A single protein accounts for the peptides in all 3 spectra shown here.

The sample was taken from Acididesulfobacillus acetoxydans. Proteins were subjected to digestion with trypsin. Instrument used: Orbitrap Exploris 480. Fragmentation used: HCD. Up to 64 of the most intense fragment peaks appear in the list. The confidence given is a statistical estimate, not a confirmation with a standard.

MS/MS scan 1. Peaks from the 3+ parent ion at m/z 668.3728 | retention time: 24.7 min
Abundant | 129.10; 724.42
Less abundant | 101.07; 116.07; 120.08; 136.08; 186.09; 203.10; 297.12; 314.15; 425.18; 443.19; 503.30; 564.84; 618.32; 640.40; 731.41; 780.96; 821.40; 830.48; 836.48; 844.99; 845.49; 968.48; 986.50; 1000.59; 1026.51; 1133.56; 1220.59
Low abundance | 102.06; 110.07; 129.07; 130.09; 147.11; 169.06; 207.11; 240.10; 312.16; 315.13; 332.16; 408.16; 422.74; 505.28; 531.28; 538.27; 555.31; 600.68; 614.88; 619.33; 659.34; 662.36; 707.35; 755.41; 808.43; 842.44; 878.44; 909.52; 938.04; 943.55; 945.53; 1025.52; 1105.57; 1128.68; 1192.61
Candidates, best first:
  EGQQIGYVKGLVLDAREK: 0.99
Fragment assignments: {"101.07": "immonium Q", "102.06": "a1", "129.10": "y1-H2O", "130.09": "y1-NH3", "136.08": "immonium Y", "147.11": "y1", "169.06": "b2-H2O", "186.09": "int GQ", "297.12": "b3-H2O", "314.15": "int GQQ", "315.13": "b3", "425.18": "b4-H2O", "443.19": "b4", "503.30": "y4", "538.27": "b5-H2O", "564.84": "y10++", "618.32": "y5", "662.36": "p-H2O+++", "724.42": "y13++", "731.41": "y6", "780.96": "y14++", "830.48": "y7", "836.48": "y15-NH3++", "844.99": "y15++", "845.49": "y15++ iso1", "943.55": "y8", "986.50": "b9-NH3", "1000.59": "y9", "1128.68": "y10"}

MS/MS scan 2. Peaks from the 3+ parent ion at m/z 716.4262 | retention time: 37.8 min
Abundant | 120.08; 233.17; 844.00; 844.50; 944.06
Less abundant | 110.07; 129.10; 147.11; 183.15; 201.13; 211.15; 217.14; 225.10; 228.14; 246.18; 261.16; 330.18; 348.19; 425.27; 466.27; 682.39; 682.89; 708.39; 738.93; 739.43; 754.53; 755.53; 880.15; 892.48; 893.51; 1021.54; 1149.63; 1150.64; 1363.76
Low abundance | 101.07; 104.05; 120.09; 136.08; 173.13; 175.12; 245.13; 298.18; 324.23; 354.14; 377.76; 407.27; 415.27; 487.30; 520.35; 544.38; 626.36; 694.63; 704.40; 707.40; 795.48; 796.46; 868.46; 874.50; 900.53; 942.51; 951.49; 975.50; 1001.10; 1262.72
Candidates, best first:
  FLSLPIITLKEGQQIGYVK: 0.99
Fragment assignments: {"101.07": "immonium Q", "120.08": "immonium F", "129.10": "y1-H2O", "136.08": "immonium Y", "147.11": "y1", "173.13": "int LS-CO", "183.15": "int LP-CO", "201.13": "int LS", "211.15": "int LP", "233.17": "a2", "246.18": "y2", "261.16": "b2", "324.23": "int LPI", "330.18": "b3-H2O", "348.19": "b3", "425.27": "int PIIT", "466.27": "y4", "682.39": "y12++", "682.89": "y12++ iso1", "707.40": "y6", "738.93": "y13++", "739.43": "y13++ iso1", "795.48": "y14++", "844.00": "y15++", "844.50": "y15++ iso1", "892.48": "y8", "900.53": "y16++", "944.06": "y17++", "1021.54": "y9", "1149.63": "y10", "1262.72": "y11", "1363.76": "y12"}

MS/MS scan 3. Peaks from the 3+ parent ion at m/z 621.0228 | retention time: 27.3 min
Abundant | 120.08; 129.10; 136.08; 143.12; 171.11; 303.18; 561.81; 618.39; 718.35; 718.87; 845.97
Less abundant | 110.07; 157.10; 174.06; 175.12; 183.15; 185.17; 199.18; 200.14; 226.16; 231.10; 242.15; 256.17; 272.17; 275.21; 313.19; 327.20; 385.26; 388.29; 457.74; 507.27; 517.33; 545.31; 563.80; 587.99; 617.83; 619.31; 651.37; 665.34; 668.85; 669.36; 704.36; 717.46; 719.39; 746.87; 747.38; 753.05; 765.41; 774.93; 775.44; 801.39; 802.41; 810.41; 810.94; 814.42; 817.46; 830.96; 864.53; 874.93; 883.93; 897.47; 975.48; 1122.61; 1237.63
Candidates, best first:
  AVAALVVDPKGFFKDQR: 0.99
Fragment assignments: {"120.08": "immonium F", "143.12": "a2", "171.11": "b2", "175.12": "y1", "242.15": "b3", "256.17": "int AAL", "303.18": "y2", "313.19": "b4", "561.81": "y9++", "619.31": "y10++", "668.85": "y11++", "774.93": "y13++", "775.44": "y13++ iso1", "845.97": "y15++", "897.47": "y7", "1122.61": "y9", "1237.63": "y10"}

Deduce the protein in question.
PRC-barrel domain protein (DEACI_0527, A0A8S0VVP1).

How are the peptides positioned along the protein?
FLSLPIITLKEGQQIGYVK (7-25), EGQQIGYVKGLVLDAREK (17-34), AVAALVVDPKGFFKDQR (35-51).

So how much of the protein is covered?
18% of the sequence (45 out of 256 residues).